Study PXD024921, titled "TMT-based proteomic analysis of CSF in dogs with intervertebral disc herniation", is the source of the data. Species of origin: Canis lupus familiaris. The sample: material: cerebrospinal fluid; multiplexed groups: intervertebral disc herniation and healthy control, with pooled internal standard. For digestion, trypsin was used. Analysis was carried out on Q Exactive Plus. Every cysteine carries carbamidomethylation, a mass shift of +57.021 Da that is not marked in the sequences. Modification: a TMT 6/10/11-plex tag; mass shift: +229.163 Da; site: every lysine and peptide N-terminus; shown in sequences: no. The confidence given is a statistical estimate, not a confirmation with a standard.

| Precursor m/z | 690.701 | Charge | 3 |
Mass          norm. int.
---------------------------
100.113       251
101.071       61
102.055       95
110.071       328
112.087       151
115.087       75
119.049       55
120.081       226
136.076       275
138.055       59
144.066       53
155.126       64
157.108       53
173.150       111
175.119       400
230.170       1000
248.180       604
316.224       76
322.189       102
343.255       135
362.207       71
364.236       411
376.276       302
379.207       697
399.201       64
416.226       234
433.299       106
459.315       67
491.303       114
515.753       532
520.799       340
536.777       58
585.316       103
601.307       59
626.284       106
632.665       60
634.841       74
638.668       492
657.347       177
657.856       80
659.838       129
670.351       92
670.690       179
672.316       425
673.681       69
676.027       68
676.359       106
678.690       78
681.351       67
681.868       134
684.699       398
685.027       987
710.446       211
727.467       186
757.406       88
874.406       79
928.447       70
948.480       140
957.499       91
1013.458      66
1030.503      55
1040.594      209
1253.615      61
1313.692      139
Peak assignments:
175.119 y1
416.226 y4
757.406 y7
379.207 y7^2
1030.503 y10
515.753 y10^2
672.316 y13^2
343.255 b1
727.467 b4
364.236 b4^2
1040.594 b7
520.799 b7^2
1313.692 b10
657.347 b10^2
157.108 y1-H2O
399.201 y4-NH3
710.446 b4-NH3
684.699 prec-H2O^3
685.027 prec-NH3^3
112.087 Imm-R-NH3
230.170 cleaved tag
Matches:
1. LLRDPTDASDANRPSGR [90%]
PTMs: only the fixed ones
Formula: C82[13C]4H145N28[15N]O30
Calculated mass: 2069.0817 Da
Explained intensity: 55%
Bonds covered: 6 of 16
Observed mass: 2069.081 Da
Residues whose order the peaks leave open: L2-D4, P5-D7, A8-D10, A11-R13, P14-G16